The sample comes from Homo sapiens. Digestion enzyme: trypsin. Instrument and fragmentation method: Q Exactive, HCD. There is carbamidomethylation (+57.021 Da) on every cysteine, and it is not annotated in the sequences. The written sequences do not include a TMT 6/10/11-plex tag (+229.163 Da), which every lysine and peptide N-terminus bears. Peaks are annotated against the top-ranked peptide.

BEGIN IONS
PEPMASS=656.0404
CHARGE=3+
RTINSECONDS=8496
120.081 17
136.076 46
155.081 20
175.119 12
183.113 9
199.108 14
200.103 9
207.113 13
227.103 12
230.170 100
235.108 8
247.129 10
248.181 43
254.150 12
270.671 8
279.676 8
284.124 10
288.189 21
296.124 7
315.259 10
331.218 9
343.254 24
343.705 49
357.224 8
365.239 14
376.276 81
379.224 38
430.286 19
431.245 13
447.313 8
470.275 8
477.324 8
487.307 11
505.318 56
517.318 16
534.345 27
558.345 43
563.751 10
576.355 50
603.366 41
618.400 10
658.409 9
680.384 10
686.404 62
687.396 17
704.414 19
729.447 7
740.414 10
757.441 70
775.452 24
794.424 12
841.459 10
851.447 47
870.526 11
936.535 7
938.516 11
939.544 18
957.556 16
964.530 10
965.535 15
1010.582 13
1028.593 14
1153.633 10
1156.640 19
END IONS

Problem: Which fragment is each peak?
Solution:
376.276,y1
505.318,y2
576.355,y3
704.414,y4
775.452,y5
938.516,y6
343.254,b1
430.286,b2
558.345,b3
686.404,b4
757.441,b5
870.526,b6
957.556,b7
1028.593,b8
487.307,y2-H2O
279.676,y3-H2O²⁺
343.705,y4-H2O²⁺
379.224,y5-H2O²⁺
740.414,b5-NH3
939.544,b7-H2O
1010.582,b8-H2O
315.259,a1
658.409,a4
729.447,a5
200.103,internal QA
207.113,internal AY-CO
235.108,internal AY
136.076,Y immonium
230.170,tag ion

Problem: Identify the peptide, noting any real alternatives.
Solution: ISQQALSAYAQAEK
Probability: 99%

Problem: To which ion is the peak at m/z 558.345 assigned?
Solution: At m/z 558.345: b3, corresponding to the first 3 residues (ISQ), charge 1+.

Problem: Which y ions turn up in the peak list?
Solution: y1, y2, y3, y4, y5 and y6.

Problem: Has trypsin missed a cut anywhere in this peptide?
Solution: No, none.